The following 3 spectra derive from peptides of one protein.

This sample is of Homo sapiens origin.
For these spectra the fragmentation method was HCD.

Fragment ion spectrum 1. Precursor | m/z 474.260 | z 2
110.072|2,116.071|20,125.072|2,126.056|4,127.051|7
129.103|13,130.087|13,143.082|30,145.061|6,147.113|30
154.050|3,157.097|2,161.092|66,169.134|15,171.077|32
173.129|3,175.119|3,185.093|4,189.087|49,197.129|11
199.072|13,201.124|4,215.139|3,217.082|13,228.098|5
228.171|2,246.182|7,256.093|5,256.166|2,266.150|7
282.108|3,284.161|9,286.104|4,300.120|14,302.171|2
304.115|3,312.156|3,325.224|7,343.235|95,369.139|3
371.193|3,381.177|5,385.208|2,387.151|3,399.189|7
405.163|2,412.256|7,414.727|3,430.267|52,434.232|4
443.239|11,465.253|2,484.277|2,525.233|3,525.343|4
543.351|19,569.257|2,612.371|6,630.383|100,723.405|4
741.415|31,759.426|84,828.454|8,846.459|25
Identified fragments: y(1) = 147.113 | y(2) = 246.182 | y(3) = 343.235 | y(4) = 430.267 | y(5) = 543.351 | y(6) = 630.383 | y(7) = 759.426 | y(8) = 846.459 | b(2) = 189.087 | b(4) = 405.163 | y(1)-18 = 129.103 | y(1)-17 = 130.087 | y(2)-18 = 228.171 | y(3)-18 = 325.224 | y(4)-18 = 412.256 | y(5)-18 = 525.343 | y(6)-18 = 612.371 | y(7)-18 = 741.415 | y(8)-18 = 828.454 | y(8)-18^2+ = 414.727 | b(2)-18 = 171.077 | b(3)-18 = 300.120 | b(4)-18 = 387.151 | a(2) = 161.092 | parent-18^2+ = 465.253 | SP-28 internal = 157.097 | PV-28 internal = 169.134 | SL-28 internal = 173.129 | SP internal = 185.093 | PV internal = 197.129 | SE-18 internal = 199.072 | SL internal = 201.124 | SE internal = 217.082 | SPV-18 internal = 266.150 | SPV internal = 284.161 | SES-18 internal = 286.104 | SES internal = 304.115 | SLSP internal = 385.208
Likeliest peptide: TSESLSPVK (highly likely)

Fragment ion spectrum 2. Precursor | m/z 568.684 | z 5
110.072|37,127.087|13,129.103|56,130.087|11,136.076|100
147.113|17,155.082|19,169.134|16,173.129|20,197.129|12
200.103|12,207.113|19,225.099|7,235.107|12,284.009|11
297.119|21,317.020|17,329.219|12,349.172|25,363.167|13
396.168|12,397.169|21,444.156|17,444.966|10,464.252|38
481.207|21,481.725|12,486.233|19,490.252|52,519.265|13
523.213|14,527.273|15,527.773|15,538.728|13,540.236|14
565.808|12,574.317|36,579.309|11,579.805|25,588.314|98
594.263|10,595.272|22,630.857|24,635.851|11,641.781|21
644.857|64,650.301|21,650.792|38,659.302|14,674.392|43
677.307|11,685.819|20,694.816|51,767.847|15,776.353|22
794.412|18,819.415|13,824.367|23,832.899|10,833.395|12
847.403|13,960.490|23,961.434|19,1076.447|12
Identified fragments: y(1) = 147.113 | y(3) = 349.172 | y(4) = 486.233 | y(8) = 824.367 | y(9) = 961.434 | y(10) = 1076.447 | y(10)^2+ = 538.728 | y(11)^2+ = 595.272 | y(12)^2+ = 659.302 | y(13)^2+ = 694.816 | y(14)^2+ = 776.353 | y(15)^2+ = 832.899 | b(3) = 329.219 | b(8) = 794.412 | b(10)^2+ = 490.252 | b(12)^2+ = 588.314 | b(13)^2+ = 644.857 | y(1)-18 = 129.103 | y(1)-17 = 130.087 | y(4)-17^2+ = 235.107 | y(12)-18^2+ = 650.301 | y(12)-17^2+ = 650.792 | y(13)-18^2+ = 685.819 | y(14)-17^2+ = 767.847 | b(12)-18^2+ = 579.309 | b(12)-17^2+ = 579.805 | b(13)-18^2+ = 635.851 | GP-28 internal = 127.087 | GP internal = 155.082 | PV-28 internal = 169.134 | PV internal = 197.129 | AQ internal = 200.103 | SH internal = 225.099 | YAQ internal = 363.167 | PSGSHQ internal = 594.263 | imm(H) = 110.072 | imm(Y) = 136.076 | y(15)^2+ 13C = 833.395
Likeliest peptide: KSLPSGSHQGPVIYAQLDHSGGHHSDK (almost certain)

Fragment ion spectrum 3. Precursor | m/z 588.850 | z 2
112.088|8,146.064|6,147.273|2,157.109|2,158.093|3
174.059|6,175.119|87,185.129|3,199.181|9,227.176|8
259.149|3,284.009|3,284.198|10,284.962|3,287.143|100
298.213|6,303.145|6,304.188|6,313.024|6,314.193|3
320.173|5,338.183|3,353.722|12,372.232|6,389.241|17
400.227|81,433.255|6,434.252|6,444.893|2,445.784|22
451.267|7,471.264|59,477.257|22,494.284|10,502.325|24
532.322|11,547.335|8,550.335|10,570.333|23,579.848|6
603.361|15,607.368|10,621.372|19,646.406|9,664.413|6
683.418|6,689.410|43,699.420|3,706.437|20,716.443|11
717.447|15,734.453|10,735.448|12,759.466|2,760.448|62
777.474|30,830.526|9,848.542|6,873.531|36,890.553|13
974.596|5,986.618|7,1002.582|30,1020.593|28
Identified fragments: y(1) = 175.119 | y(3) = 494.284 | y(4) = 607.368 | y(4)^2+ = 304.188 | y(5) = 706.437 | y(5)^2+ = 353.722 | y(6) = 777.474 | y(6)^2+ = 389.241 | y(7) = 890.553 | y(7)^2+ = 445.784 | y(8)^2+ = 502.325 | b(1) = 174.059 | b(2) = 287.143 | b(3) = 400.227 | b(4) = 471.264 | b(5) = 570.333 | b(6) = 683.418 | b(8) = 1002.582 | y(1)-18 = 157.109 | y(1)-17 = 158.093 | y(2)-17 = 314.193 | y(3)-17 = 477.257 | y(5)-17 = 689.410 | y(6)-17 = 760.448 | y(7)-17 = 873.531 | y(8)-17 = 986.618 | a(1) = 146.064 | a(2) = 259.149 | a(3) = 372.232 | parent-18^2+ = 579.848 | LA internal = 185.129 | IL-28 internal = 199.181 | IL internal = 227.176 | LAV internal = 284.198 | ILA internal = 298.213 | YR internal = 320.173 | LYR internal = 433.255 | VLYR internal = 532.322 | imm(R-17) = 112.088
Likeliest peptide: [+42.0106]-MILAVLYRR (almost certain)

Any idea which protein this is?
Myelin protein zero-like protein 1 (MPZL1, O95297).

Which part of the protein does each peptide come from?
MILAVLYRR (185-193), TSESLSPVK (205-213), KSLPSGSHQGPVIYAQLDHSGGHHSDK (228-254).

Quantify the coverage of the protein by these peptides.
The coverage comes to 45 of 269 residues, or 17%.